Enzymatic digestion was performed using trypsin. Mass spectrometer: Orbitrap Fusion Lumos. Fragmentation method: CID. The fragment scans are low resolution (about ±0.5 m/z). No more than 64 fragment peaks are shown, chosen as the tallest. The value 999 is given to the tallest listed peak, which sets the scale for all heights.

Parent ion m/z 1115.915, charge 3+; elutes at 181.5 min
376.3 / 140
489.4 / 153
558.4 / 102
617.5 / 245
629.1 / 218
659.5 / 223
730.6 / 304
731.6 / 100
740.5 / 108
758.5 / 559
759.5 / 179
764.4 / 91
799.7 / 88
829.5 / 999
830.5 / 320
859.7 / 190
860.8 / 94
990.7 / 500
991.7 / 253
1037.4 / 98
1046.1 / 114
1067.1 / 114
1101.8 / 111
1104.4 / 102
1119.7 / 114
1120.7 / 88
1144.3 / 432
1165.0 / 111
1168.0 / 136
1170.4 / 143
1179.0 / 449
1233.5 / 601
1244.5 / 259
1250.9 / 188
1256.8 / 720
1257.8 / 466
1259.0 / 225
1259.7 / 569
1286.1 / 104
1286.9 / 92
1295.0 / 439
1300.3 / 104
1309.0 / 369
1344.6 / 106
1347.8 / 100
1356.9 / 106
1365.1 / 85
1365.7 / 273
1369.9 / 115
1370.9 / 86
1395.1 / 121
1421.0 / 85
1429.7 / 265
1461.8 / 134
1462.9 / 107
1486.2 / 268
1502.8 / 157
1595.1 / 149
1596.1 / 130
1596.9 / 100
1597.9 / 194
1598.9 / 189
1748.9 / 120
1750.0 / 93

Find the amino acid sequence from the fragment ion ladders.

From precursor m/z 1115.915 and charge 3+, the neutral mass comes to 3344.723 Da.

y series (read from the C-terminus; start 19.018, water plus a proton):
y1 376.3: +357.3 = K(+229.16)
y2 489.4: +113.1 = L/I
y3 617.5: +128.1 = Q
y4 730.6: +113.1 = L/I
y5 859.7: +129.1 = E
y6 990.7: +131.0 = M
y7 1119.7: +129.0 = E
y8 1256.8: +137.1 = H
y9 1369.9: +113.1 = L/I
y11 1597.9: +228.0 = a gap that fits D + L/I, or E + V, or M + P, or N + N (order open)
Mass difference, last y ion to MH+: 1747.8 = an unassigned stretch

Stepping through the b ions from the N-terminus, beginning from a proton (1.007):
b? 558.4: +557.4 = an unassigned stretch
b? 659.5: +101.1 = T
b? 758.5: +99.0 = V
b? 829.5: +71.0 = A
b? 1347.8: +518.3 = an unassigned stretch
b? 1461.8: +114.0 = N
b? 1748.9: +287.1 = a gap that fits M + R, or T + W (order open)

Together the steps give (557.4 Da)TVA(518.3 Da)N(287.1 Da)(228.0 Da)LHEMELQLK[+229.1629], with each open stretch written as its mass. L = Leu or Ile.

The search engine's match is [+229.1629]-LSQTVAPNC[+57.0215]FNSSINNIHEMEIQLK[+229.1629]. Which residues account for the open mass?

557.4 Da is [+229.1629]-LSQ, whose residues add up to 557.338.
518.3 Da is PNC[+57.0215]F, whose residues add up to 518.195.
287.1 Da is SSI, whose residues add up to 287.148.
228.0 Da is NN, whose residues add up to 228.086.
Total: 3344.726 Da calculated, 3344.723 Da from the precursor.

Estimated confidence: 99%
Labelled peaks: y(1) +K[+229.1629] = 376.3 | y(2) +L = 489.4 | y(3) +Q = 617.5 | y(4) +I = 730.6 | y(5) +E = 859.7 | y(6) +M = 990.7 | y(7) +E = 1119.7 | y(8) +H = 1256.8 | y(9) +I = 1369.9 | y(11) +NN = 1597.9 | y(11)(2+) = 799.7 | y(20)(2+) = 1295.0 | y(21)(2+) +V = 1344.6 | y(22)(2+) +T = 1395.1 | b(3) +[+229.1629]-LSQ = 558.4 | b(4) +T = 659.5 | b(5) +V = 758.5 | b(6) +A = 829.5 | b(10) = 1347.8 | b(11) +N = 1461.8 | b(14) +SSI = 1748.9 | b(19)(2+) = 1179.0 | b(20)(2+) +M = 1244.5 | b(21)(2+) +E = 1309.0 | b(24)(2+) +IQL = 1486.2 | b(5)-18 = 740.5 | y(8)(2+) or y(14)(3+) = 629.1 | y(4)+i = 731.6 | b(5)+i = 759.5 | b(6)+i = 830.5 | y(5)+i = 860.8 | y(6)+i = 991.7 | y(7)+i = 1120.7 | y(8)+i = 1257.8 | y(9)+i = 1370.9 | b(11)+i = 1462.9 | y(11)+i = 1598.9 | b(14)+i = 1750.0